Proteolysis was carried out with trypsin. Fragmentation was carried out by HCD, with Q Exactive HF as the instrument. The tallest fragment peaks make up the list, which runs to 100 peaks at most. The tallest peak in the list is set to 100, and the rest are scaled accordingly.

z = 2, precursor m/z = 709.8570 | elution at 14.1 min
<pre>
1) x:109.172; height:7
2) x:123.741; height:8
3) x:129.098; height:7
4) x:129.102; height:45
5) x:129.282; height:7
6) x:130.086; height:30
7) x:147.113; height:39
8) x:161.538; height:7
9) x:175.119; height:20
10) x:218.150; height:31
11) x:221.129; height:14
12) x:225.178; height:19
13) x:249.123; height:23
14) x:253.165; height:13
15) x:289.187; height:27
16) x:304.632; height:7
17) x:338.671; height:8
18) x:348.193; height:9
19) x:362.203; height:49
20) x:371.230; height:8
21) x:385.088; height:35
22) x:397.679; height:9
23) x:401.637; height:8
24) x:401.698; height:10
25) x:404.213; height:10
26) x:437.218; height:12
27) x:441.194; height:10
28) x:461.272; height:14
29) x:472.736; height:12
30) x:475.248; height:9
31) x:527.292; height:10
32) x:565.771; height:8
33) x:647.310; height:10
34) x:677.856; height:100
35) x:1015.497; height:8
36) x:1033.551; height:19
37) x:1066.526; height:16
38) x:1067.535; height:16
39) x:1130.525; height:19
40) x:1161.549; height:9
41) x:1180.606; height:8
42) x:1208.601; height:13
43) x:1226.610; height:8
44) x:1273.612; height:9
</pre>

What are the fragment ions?
- 147.113: y1
- 218.150: y2
- 289.187: y3
- 404.213: y4
- 475.248: y5
- 527.292: b5
- 401.698: b7++
- 437.218: b8++
- 472.736: b9++
- 1015.497: b10
- 1130.525: b11
- 565.771: b11++
- 129.102: y1-H2O
- 130.086: y1-NH3
- 253.165: b2-NH3
- 1066.526: b11-CH4SO
- 1208.601: b13-CH4SO
- 677.856: parent-CH4SO++
- 1067.535: b11-CH4SO iso1

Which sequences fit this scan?
LRGEAM(+15.99)QAAADAAK
Confidence in the match: 99%

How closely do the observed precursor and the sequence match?
+0.8 ppm, based on a calculated m/z of 709.8565.

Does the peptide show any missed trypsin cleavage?
1 missed: after R2.